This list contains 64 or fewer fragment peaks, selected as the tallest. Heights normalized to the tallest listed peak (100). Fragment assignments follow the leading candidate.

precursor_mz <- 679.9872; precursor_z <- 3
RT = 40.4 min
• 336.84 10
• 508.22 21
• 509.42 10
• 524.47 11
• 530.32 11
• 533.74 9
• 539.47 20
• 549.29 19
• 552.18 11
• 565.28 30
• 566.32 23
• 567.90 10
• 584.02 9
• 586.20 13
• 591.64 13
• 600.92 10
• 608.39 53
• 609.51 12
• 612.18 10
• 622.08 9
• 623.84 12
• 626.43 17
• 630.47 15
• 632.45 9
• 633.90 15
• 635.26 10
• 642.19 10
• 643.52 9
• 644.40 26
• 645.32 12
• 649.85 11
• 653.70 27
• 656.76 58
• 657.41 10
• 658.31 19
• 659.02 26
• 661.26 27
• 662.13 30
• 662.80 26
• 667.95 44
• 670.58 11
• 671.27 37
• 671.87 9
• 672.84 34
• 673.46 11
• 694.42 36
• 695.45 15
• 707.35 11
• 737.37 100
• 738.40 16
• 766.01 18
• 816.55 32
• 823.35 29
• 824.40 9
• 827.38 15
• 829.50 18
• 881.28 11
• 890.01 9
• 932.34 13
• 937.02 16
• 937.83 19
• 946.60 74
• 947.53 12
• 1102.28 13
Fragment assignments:
508.22 y4
565.28 y5 +G
694.42 y6 +E
823.35 y7 +E
671.27 y11++
1102.28 b9
608.39 b10++ +L
672.84 b11++ +E
737.37 b12++ +E
766.01 b13++ +G
816.55 b14++ +T
890.01 b15++ +F
946.60 b16++ +I
695.45 y6 13C
824.40 y7 13C
Possible peptides:
* DELMHAFEELEEGTFIK: very high, 99%
Formula: C91H136N20O31S | Share of listed intensity explained: 39% | Cleavages seen: 9 of 16 | Precursor neutral mass: 2036.940 Da

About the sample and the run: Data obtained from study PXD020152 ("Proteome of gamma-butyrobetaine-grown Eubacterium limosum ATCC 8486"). Sample: Eubacterium limosum. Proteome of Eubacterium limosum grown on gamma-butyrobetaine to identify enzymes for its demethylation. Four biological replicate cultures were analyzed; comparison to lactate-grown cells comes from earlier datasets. The sample: strain: ATCC 8486; genome: CP019962.1; material: cells; treatment: gamma-butyrobetaine as growth substrate; dose: 50 mM; medium: defined anaerobic low salt medium. For digestion, trypsin was used. The instrument in this experiment was Orbitrap Fusion. Fragments were measured at unit resolution, so match them within 0.5 m/z.